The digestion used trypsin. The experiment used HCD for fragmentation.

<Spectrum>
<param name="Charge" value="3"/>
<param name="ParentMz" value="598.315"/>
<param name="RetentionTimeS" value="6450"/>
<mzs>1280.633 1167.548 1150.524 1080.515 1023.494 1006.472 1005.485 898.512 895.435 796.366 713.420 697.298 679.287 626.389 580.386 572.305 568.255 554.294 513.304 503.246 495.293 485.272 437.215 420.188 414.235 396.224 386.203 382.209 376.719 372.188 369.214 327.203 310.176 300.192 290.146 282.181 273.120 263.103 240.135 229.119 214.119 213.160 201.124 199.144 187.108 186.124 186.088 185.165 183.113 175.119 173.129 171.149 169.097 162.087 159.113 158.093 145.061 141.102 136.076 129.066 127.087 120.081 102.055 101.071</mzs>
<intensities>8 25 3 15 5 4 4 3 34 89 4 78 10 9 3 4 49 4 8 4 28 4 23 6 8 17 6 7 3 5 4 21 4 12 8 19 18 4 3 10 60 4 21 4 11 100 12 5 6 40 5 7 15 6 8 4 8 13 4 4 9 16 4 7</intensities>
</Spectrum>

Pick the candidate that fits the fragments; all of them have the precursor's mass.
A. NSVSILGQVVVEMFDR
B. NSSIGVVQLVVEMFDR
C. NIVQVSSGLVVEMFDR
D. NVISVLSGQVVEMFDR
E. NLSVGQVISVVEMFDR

D fits best.

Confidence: near certain, 99%
Ions assigned: 175.119 (y1), 290.146 (y2), 437.215 (y3), 568.255 (y4), 697.298 (y5), 796.366 (y6), 895.435 (y7), 1023.494 (y8), 1080.515 (y9), 1167.548 (y10), 1280.633 (y11), 214.119 (b2), 327.203 (b3), 414.235 (b4), 513.304 (b5), 626.389 (b6), 713.420 (b7), 158.093 (y1-NH3), 273.120 (y2-NH3), 420.188 (y3-NH3), 679.287 (y5-H2O), 1005.485 (y8-H2O), 1006.472 (y8-NH3), 503.246 (y8-H2O++), 1150.524 (y10-NH3), 310.176 (b3-NH3), 396.224 (b4-H2O), 495.293 (b5-H2O), 186.124 (a2), 145.061 (SG internal), 159.113 (SV-CO internal), 169.097 (SV-H2O internal), 171.149 (VV-CO internal), 173.129 (IS-CO internal), 183.113 (IS-H2O internal), 185.165 (VI-CO internal), 186.088 (GQ internal), 187.108 (SV internal), 199.144 (VV internal), 201.124 (IS internal), 213.160 (VI internal), 229.119 (VE internal), 263.103 (FD internal), 282.181 (VIS-H2O internal), 300.192 (VIS internal), 372.188 (SGQV internal), 386.203 (LSGQ internal), 101.071 (imm Q), 102.055 (imm E), 120.081 (imm F)